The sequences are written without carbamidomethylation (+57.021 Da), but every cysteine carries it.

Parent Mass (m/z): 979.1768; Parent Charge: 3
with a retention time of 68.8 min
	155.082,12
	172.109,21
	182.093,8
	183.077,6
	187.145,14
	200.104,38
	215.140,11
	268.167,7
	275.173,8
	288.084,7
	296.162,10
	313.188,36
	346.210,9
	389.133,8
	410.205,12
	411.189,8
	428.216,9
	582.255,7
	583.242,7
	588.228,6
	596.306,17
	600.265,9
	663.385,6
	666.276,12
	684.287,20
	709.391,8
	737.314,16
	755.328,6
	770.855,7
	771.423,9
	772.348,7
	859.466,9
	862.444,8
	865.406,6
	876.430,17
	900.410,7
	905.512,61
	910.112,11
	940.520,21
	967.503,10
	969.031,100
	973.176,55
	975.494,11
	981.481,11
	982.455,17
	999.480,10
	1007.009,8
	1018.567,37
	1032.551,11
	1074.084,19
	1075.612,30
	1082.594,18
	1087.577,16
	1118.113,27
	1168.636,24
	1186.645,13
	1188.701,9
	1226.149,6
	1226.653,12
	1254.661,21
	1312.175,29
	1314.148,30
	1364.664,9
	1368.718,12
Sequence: QAIDGDTAQVGPQISEHLGIPVISYAQK
Probability: 99%
Theoretical neutral mass: 2934.5087 Da | Backbone bonds with an ion: 19 of 27 | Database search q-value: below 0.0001 | Precursor neutral mass: 2934.509 Da | Order not fixed by the main ion series: Q1-A2, P12-I14, S15-E16, G19-I20, P21-V22, S24-Y25, Q27-K28
Peak labels:
y18^2+: 969.031
y8: 905.512
prec-H2O^3+: 973.176
b2: 200.104
y19^2+: 1018.567
b3: 313.188
y10: 1075.612
y25^2+: 1312.175
y21^2+: 1118.113
y22^2+: 1168.636
a2: 172.109
y24^2+: 1254.661
y17^2+: 940.520
b7-NH3: 684.287
y20-NH3^2+: 1074.084
y20^2+: 1082.594
y5: 596.306
b10-NH3: 982.455
b4-H2O: 410.205
y26^2+: 1368.718
y23^2+ M+1: 1226.653
int(GP): 155.082
b10: 999.480
b3-NH3: 296.162
y11: 1188.701
y14^2+: 771.423
y3: 346.210
b6: 600.265
b4: 428.216
b4-NH3: 411.189
y6: 709.391
b2-H2O: 182.093
b20-H2O^2+: 1007.009
y2: 275.173
int(DGDT): 389.133
b8: 772.348
int(GIP): 268.167
int(DGD): 288.084
b6-H2O: 582.255
b9: 900.410
b6-NH3: 583.242
b2-NH3: 183.077
b17-H2O^2+: 865.406
y23^2+: 1226.149
y12^2+: 663.385
b8-NH3: 755.328

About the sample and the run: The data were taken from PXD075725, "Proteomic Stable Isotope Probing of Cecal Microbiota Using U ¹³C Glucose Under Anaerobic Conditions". Sample details: organism: mouse cecal microbiota; treatment: 100% U-13C glucose labelling; medium: deoxygenated M9 medium with 0.3 g/L sodium thioglycolate; setting: anaerobic incubation. Enzymatic digestion was performed using trypsin. MS instrument: Orbitrap Fusion Lumos | fragmentation: HCD.